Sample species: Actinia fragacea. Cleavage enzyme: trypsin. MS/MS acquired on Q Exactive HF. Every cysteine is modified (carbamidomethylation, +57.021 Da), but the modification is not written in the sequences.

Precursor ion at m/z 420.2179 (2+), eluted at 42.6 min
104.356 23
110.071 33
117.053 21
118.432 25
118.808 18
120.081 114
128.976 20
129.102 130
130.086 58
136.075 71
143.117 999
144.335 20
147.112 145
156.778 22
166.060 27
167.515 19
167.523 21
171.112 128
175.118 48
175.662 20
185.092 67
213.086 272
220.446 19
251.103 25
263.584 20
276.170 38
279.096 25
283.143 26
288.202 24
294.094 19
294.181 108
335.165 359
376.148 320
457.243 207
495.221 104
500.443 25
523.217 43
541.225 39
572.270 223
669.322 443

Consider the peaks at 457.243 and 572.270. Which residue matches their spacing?
Gap 115.027: aspartate (D), residue mass 115.027.

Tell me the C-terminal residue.
Lysine, written K.

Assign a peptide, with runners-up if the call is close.
GIPDYFK
Probability correct: 99%

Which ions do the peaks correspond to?
143.117 is a2; 669.322 is y5; 335.165 is y5++; 376.148 is internal-PDY; 213.086 is internal-PD; 572.270 is y4; 457.243 is y3; 147.112 is y1; 129.102 is y1-H2O; 171.112 is b2; 120.081 is imm F; 294.181 is y2; 136.075 is imm Y; 185.092 is internal-PD-CO; 130.086 is y1-NH3; 523.217 is internal-PDYF; 276.170 is y2-H2O; 251.103 is internal-DY-CO; 279.096 is internal-DY

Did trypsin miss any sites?
None were missed.

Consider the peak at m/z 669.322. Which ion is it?
You are looking at y5 at m/z 669.322, which corresponds to the last 5 residues (PDYFK), charge 1+.

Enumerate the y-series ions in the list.
y1, y2, y3, y4 and y5.

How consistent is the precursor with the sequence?
The theoretical value, m/z 420.2185, yields a relative error of -1.5 ppm.